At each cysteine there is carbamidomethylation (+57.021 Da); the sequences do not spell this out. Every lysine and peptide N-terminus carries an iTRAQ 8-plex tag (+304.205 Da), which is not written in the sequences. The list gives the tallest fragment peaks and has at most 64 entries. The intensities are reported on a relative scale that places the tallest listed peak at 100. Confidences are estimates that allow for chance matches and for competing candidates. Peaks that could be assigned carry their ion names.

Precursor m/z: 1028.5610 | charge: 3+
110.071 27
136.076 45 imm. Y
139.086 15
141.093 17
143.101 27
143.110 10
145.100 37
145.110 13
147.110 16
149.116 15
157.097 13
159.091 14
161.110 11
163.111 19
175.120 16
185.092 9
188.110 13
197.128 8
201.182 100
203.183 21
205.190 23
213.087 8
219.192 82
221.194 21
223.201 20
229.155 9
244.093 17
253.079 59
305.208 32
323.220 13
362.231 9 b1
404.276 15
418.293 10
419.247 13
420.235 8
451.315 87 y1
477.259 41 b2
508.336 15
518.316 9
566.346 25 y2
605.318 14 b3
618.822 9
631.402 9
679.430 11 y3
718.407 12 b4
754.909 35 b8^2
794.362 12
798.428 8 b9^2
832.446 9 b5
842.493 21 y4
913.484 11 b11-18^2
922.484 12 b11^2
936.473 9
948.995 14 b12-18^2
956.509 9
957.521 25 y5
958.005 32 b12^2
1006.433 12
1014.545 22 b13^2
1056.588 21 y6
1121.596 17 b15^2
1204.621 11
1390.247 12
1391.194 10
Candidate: GDQINKEDSFTAIVDYIDK, probability 99%
Share of listed intensity explained: 36%
Cleavages seen: 15 of 18
Source protein: Septin (C7M84_023431, A0A3R7QM24)
Protein positions: 54-72
Taxon: Penaeus vannamei
Residues whose order the peaks leave open: K6-D8, F10-T11

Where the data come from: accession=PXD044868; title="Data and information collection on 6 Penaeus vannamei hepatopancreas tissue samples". Source organism: Penaeus vannamei. Hepatopancreas protein extraction, iTRAQ labelling of pooled subgroups (3 per group), LC-MS/MS on a Q Exactive HF. Recorded for this sample: material: hepatopancreas; treatment: white spot syndrome virus infection; time: 12 h post infection. Proteolysis was carried out with trypsin. Data were collected on Q Exactive HF.